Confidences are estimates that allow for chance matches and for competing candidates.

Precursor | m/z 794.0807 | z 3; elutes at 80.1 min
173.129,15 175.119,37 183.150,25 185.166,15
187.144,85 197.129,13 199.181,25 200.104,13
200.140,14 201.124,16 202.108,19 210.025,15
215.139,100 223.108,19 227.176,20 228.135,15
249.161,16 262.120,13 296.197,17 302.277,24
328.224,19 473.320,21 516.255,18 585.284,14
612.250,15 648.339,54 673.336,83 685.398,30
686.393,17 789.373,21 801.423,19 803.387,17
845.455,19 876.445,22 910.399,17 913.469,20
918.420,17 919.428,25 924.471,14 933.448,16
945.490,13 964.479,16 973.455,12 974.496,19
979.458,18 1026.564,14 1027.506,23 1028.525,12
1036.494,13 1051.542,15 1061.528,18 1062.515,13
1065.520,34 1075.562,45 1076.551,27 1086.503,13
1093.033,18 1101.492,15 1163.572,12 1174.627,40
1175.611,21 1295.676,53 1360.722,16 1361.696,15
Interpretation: TLLYGGIFGYPGDINNPN[Deamidated]GKLR (confidence 85%)
Mods: deamidation on N18; Formula: C109H166N28O32; Theoretical neutral mass: 2379.2223 Da; Error: -0.9 ppm; Matched intensity: 31%; Backbone bonds with an ion: 8 of 21; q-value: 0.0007; Stretches of unproven order: T1-L2, G5-Y10, P11-D13, I14-N16, P17-N18, G19-L21
Peak labels: 175.119 is y1; 187.144 is a2; 197.129 is b2-H2O; 200.140 is y3-NH3^2+; 215.139 is b2; 228.135 is int(GGI); 328.224 is b3; 473.320 is y4; 648.339 is y12^2+; 685.398 is y6; 945.490 is y18^2+; 1026.564 is y9; 1295.676 is y12

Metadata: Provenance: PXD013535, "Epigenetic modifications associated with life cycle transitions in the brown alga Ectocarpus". Taxonomy: Ectocarpus siliculosus. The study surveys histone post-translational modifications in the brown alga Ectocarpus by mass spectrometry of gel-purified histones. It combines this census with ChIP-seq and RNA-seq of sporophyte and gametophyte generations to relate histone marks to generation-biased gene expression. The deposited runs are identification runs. Sample details: strain: Ec32; material: histones from isolated nuclei; extract: acid-extracted histones, SDS-PAGE gel band, protease digest. Digest: trypsin. These are HCD spectra acquired on Q Exactive HF-X.